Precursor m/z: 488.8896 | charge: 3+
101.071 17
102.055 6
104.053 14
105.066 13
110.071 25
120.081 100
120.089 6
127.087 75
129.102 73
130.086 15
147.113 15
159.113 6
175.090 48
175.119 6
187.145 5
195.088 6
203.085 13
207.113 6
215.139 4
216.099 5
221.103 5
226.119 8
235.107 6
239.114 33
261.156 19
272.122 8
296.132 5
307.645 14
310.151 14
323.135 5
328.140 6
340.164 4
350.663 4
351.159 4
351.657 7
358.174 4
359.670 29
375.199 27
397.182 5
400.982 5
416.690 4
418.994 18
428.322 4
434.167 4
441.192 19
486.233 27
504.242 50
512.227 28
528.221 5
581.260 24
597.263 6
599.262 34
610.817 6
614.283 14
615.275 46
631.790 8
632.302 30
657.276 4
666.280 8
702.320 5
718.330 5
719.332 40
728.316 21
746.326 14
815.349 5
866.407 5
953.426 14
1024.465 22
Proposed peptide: AMTHASFSQENNK [high, 99%]
Mods: none; Precursor mass error: +0.4 ppm; Precursor neutral mass: 1463.647 Da; Stretches of unproven order: A1-M2
Peak labels: 101.071 = immonium Q, 102.055 = immonium E, 104.053 = immonium M, 110.071 = immonium H, 120.081 = immonium F, 129.102 = y1-H2O+, 130.086 = y1-NH3+, 147.113 = y1+, 175.090 = a2+, 203.085 = b2+, 207.113 = int SF-CO, 216.099 = int SQ, 221.103 = b4++, 235.107 = int SF, 239.114 = int TH, 261.156 = y2+, 307.645 = y5-H2O++, 310.151 = int THA, 351.159 = y6-H2O++, 351.657 = y6-NH3++, 358.174 = y3-NH3+, 375.199 = y3+, 397.182 = int THAS, 441.192 = b4+, 486.233 = y4-H2O+, 504.242 = y4+, 512.227 = b5+, 581.260 = y10++, 599.262 = b6+, 614.283 = y5-H2O+, 615.275 = y5-NH3+, 631.790 = y11++, 632.302 = y5+, 718.330 = a7+, 719.332 = y6+, 728.316 = b7-H2O+, 746.326 = b7+, 815.349 = b8-H2O+, 866.407 = y7+, 953.426 = y8+, 1024.465 = y9+

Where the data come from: The sample was prepared from Arabidopsis thaliana. The digest was prepared with trypsin. The peptides were measured on Q Exactive.